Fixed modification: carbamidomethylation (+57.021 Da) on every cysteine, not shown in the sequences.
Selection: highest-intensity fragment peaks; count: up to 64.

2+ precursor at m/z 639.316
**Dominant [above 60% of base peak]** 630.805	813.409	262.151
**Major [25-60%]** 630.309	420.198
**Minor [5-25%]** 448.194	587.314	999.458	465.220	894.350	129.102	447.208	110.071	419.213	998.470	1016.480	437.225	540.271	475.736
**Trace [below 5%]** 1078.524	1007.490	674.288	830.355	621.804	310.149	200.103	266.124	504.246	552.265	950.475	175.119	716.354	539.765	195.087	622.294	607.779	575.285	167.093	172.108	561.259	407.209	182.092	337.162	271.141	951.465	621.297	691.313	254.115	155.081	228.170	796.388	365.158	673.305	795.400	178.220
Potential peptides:
- QAAGHPEPLDSR: 0.99
Calculated mass: 1276.6160 Da
Cleavages seen: 9 of 11
Observed mass: 1276.617 Da
Annotation:
* 110.071 = immonium H
* 167.093 = int(GH-CO)
* 172.108 = a2+
* 175.119 = y1+
* 182.092 = b2-H2O+
* 195.087 = int(GH)
* 200.103 = b2+
* 254.115 = b3-NH3+
* 262.151 = y2+
* 266.124 = int(AGH)
* 271.141 = b3+
* 310.149 = b4-H2O+
* 337.162 = int(AAGH)
* 407.209 = y7++
* 437.225 = a5+
* 447.208 = b5-H2O+
* 448.194 = b5-NH3+
* 465.220 = b5+
* 475.736 = y8++
* 504.246 = y9++
* 539.765 = y10++
* 552.265 = b11++
* 575.285 = y11++
* 587.314 = y5+
* 630.309 = precursor-H2O++
* 630.805 = precursor-NH3++
* 673.305 = b7-H2O+
* 674.288 = b7-NH3+
* 691.313 = b7+
* 716.354 = y6+
* 795.400 = y7-H2O+
* 796.388 = y7-NH3+
* 813.409 = y7+
* 950.475 = y8+
* 951.465 = y8+ iso1
* 998.470 = b10-H2O+
* 999.458 = b10-NH3+
* 1007.490 = y9+
* 1016.480 = b10+
* 1078.524 = y10+

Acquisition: Conditions of this sample: run type: standard; material: synthetic tryptic peptide pool. Acquired on Orbitrap Fusion ETD with HCD. The sample consists of synthetic peptides.